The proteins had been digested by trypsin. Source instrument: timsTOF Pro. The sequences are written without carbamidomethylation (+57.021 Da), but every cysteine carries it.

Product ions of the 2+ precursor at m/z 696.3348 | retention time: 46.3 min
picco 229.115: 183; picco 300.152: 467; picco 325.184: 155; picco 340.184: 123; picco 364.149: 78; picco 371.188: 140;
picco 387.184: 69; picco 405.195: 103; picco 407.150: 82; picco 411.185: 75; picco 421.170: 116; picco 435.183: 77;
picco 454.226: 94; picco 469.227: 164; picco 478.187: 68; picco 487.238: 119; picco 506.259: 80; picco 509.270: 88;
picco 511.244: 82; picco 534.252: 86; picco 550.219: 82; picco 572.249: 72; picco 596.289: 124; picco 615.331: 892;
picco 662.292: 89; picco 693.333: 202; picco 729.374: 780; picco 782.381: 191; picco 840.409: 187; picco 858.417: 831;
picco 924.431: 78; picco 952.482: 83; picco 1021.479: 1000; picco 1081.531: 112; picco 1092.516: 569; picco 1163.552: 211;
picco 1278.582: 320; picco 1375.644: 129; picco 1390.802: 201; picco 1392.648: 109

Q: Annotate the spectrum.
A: y(3) +EEK (405.195); y(5) +PL (615.331); y(6) +N (729.374); y(7) +E (858.417); y(8) +Y (1021.479); y(8)++ (511.244); y(9) +A (1092.516); y(10) +A (1163.552); y(11) +D (1278.582); b(2) +ID (229.115); b(3) +A (300.152); b(4) +A (371.188); b(5) +Y (534.252); y(3)-H2O (387.184); y(7)-H2O (840.409); a(5) (506.259); NPL internal (325.184); PLE internal (340.184); AYE internal (364.149); DAAY internal (421.170); AAYE internal (435.183); ENPL internal (454.226); PLEE internal (469.227); AYEN internal (478.187)

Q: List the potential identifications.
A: IDAAYENPLEEK - 0.99

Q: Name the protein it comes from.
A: 72 kDa type IV collagenase (LOC113051472, A0A6P6KFZ3, Carassius auratus), residues 517 to 528 (other genes whose proteins hold it: 47).